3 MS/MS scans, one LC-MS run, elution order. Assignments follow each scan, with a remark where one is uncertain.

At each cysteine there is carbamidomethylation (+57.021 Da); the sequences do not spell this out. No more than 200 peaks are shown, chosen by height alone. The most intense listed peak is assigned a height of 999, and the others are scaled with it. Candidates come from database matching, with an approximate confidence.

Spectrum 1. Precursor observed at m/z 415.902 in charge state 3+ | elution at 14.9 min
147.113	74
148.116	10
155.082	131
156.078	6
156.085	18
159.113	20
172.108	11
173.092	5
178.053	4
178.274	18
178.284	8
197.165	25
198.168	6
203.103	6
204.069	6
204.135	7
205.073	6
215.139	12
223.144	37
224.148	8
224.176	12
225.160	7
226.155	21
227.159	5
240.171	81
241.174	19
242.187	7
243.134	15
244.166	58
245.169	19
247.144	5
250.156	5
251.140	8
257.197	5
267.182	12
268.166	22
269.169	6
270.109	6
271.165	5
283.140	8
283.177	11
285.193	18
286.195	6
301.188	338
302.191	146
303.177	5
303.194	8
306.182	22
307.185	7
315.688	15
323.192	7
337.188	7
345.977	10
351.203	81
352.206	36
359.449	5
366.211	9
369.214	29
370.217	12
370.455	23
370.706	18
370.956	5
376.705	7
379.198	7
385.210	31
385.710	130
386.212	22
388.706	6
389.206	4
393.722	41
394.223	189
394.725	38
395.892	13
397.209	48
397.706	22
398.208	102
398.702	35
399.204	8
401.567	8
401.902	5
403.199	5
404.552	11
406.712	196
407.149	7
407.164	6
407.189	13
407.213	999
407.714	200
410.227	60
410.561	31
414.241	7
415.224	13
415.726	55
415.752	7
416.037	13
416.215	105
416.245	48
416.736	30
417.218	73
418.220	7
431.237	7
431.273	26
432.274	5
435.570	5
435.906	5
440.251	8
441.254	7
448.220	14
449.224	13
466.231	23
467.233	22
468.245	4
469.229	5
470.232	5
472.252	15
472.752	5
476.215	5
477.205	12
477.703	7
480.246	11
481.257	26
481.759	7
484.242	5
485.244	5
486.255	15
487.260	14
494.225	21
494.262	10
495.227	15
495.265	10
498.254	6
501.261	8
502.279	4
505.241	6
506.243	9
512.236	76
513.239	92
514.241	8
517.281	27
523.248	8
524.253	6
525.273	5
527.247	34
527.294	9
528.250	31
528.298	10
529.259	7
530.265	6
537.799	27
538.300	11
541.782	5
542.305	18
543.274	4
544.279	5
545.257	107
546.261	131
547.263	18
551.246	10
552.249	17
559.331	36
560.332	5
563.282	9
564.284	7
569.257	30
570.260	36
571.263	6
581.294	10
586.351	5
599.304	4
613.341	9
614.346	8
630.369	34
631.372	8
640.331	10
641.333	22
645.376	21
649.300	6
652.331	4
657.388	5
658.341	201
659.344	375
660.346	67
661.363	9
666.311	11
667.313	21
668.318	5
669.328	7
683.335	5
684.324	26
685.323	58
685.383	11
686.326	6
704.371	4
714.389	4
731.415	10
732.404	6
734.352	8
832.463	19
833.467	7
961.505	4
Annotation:
147.11  y1
148.12  y1 iso1
172.11  b1
257.20  a2
267.18  b2-H2O
268.17  b2-NH3
269.17  b2-NH3 iso1
285.19  b2
286.20  b2 iso1
315.69  y5(2+)
366.21  y6(2+)
397.21  b3-NH3
410.23  prec-NH3(3+)
410.56  prec-NH3(3+) iso1
431.27  y3
432.27  y3 iso1
481.26  y8(2+)
481.76  y8(2+) iso1
498.25  b4-NH3
537.80  y9(2+)
538.30  y9(2+) iso1
541.78  b9-NH3(2+)
542.31  y4-NH3
559.33  y4
560.33  y4 iso1
599.30  b5-NH3
613.34  y5-NH3
630.37  y5
631.37  y5 iso1
714.39  y6-NH3
731.42  y6
832.46  y7
833.47  y7 iso1
961.51  y8
Peptide call: [+43.0058]-KLETTAQQRK
Match confidence: 40%
Alternatives: none in contention

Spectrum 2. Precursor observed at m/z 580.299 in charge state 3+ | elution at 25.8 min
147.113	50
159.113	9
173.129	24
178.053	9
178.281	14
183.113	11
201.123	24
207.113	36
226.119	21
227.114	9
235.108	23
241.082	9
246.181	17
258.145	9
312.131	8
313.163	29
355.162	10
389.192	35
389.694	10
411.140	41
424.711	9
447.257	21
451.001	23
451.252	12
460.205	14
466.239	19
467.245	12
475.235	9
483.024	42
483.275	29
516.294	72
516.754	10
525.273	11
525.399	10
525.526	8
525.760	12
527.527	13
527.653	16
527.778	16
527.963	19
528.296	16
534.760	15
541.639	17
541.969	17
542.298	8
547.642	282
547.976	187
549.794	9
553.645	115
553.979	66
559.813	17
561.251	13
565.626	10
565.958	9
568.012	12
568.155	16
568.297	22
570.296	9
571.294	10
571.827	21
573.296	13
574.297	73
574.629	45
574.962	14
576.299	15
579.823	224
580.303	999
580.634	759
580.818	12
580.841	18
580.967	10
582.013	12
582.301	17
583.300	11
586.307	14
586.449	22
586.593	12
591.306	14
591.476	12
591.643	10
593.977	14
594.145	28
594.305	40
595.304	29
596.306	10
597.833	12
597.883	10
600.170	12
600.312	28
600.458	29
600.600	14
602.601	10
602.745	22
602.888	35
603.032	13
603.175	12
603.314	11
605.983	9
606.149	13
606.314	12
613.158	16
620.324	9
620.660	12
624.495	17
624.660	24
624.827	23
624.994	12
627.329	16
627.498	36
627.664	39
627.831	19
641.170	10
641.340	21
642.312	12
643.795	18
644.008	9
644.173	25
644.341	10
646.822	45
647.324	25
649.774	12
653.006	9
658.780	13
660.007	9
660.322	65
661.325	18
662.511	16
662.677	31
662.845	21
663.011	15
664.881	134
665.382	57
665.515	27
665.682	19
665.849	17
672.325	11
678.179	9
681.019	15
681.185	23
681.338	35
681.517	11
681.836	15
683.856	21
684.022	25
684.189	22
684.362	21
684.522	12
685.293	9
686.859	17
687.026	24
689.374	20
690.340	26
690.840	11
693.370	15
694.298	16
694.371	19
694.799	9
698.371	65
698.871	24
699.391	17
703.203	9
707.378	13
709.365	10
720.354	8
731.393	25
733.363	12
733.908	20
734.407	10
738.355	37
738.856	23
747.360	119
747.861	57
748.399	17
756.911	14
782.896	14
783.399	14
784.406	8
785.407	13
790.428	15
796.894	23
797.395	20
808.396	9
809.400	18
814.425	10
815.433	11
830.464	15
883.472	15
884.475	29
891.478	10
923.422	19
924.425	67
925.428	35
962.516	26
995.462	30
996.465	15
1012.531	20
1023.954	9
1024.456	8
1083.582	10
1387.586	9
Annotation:
147.11  y1
227.11  b2-NH3
246.18  y2
313.16  b3-H3PO4
389.19  b6(2+)
389.69  b6(2+) iso1
411.14  b3
424.71  b7(2+)
447.26  y4
475.24  b8(2+)
516.75  b9-H2O(2+)
525.76  b9(2+)
547.64  prec-H3PO4(3+)
547.98  prec-H3PO4(3+) iso1
559.81  y10(2+)
573.30  b10-H2O(2+)
574.30  prec-H2O(3+)
574.63  prec-H2O(3+) iso1
574.96  prec-H2O(3+) iso2
576.30  y5
580.30  prec(3+)
580.63  prec(3+) iso1
580.97  prec(3+) iso2
582.30  b10(2+)
597.83  b11-H3PO4(2+)
646.82  b11(2+)
647.32  b11(2+) iso1
664.88  y12(2+)
665.38  y12(2+) iso1
681.34  b12-H2O(2+)
681.84  b12-H2O(2+) iso1
690.34  b12(2+)
690.84  b12(2+) iso1
698.37  b13-H3PO4(2+)
698.87  b13-H3PO4(2+) iso1
699.39  y13-H3PO4(2+)
738.36  b13-H2O(2+)
738.86  b13-H2O(2+) iso1
747.36  b13(2+)
747.86  b13(2+) iso1
790.43  y7
796.89  b14(2+)
797.40  b14(2+) iso1
891.48  y8
962.52  y9
Peptide call: SRS[+79.9663]PLRATTLESNVK
Match confidence: 90%
Alternatives: S[+79.9663]RSPLRATTLESNVK [10%]
Positional isomers that this scan does not fully resolve.

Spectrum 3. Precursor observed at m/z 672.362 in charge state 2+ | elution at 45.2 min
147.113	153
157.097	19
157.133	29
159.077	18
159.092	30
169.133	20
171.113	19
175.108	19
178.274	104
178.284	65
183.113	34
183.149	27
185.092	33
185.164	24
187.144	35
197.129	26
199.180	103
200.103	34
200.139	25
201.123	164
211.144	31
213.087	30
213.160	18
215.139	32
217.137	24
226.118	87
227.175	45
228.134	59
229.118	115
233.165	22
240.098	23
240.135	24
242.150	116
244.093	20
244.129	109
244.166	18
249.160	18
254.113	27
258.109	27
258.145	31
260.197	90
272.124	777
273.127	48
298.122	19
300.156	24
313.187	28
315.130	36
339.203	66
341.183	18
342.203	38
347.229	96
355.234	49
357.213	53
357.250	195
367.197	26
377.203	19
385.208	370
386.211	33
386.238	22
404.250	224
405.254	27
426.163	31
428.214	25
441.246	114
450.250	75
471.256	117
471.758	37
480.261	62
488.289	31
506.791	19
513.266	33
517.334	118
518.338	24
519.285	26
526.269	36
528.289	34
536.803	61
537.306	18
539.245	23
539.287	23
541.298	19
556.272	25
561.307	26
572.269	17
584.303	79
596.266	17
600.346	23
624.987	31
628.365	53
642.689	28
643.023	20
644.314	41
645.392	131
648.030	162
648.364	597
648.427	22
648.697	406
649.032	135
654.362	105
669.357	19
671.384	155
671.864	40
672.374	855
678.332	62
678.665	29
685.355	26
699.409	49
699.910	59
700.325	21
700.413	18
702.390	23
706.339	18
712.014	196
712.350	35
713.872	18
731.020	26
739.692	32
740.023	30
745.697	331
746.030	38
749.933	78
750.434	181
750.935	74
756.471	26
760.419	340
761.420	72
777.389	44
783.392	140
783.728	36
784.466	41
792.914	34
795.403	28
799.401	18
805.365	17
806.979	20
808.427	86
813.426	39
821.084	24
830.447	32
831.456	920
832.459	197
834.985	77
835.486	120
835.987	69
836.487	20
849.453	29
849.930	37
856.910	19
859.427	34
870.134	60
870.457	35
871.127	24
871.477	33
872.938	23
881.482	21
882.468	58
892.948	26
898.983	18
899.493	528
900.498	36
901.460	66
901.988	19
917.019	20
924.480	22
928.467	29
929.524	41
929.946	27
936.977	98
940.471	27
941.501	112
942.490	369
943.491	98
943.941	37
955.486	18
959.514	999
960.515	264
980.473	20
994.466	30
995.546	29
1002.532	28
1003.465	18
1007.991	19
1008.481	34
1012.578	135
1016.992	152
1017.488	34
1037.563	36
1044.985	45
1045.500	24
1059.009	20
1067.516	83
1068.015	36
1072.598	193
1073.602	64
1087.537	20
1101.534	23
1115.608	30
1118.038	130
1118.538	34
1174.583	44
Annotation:
147.11  y1
171.11  internal LG
183.11  internal SL-H2O
199.18  internal LL-CO
200.10  internal QA
201.12  internal SL
227.18  internal LL
240.14  internal LGS-H2O
242.15  internal LQ
244.09  internal DQ
244.13  a2
254.11  b2-H2O
258.15  internal LGS
260.20  y2
272.12  b2
273.13  b2 iso1
313.19  internal LQA
315.13  internal QAD
347.23  y3
355.23  internal LLQ
357.21  a3
367.20  b3-H2O
385.21  b3
386.21  b3 iso1
386.24  y4-H2O
404.25  y4
405.25  y4 iso1
428.21  internal LQAD
471.26  y9-H2O(2+)
471.76  y9-H2O(2+) iso1
480.26  y9(2+)
513.27  b4
517.33  y5
518.34  y5 iso1
528.29  y10-NH3(2+)
536.80  y10(2+)
537.31  y10(2+) iso1
584.30  b5
628.37  y6-NH3
645.39  y6
760.42  y7
761.42  y7 iso1
831.46  y8
832.46  y8 iso1
940.47  b8
941.50  y9-H2O
942.49  y9-NH3
943.49  y9-NH3 iso1
959.51  y9
960.52  y9 iso1
980.47  b9-NH3
1072.60  y10
1073.60  y10 iso1
Peptide call: [+43.0058]-DLLQADQLGSLK
Match confidence: 85%
Alternatives: none in contention
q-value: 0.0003; Protein: Nuclear pore complex protein Nup133 (NUP133, Q8WUM0)

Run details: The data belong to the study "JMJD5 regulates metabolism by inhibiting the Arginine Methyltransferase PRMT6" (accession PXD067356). The study covers Homo sapiens and Mus musculus. The study asks how the dioxygenase JMJD5 acts on its targets and identifies arginine hydroxylation of ISY1, which then inhibits PRMT6. These runs analyse ISY1 in the presence of wild-type or catalytically dead JMJD5, in triplicate, presumably to detect the JMJD5-dependent hydroxylation. Sample conditions: genotype: JMJD5 catalytically dead mutant. Proteins were digested with trypsin. Instrument and fragmentation method: Orbitrap Fusion Lumos, HCD.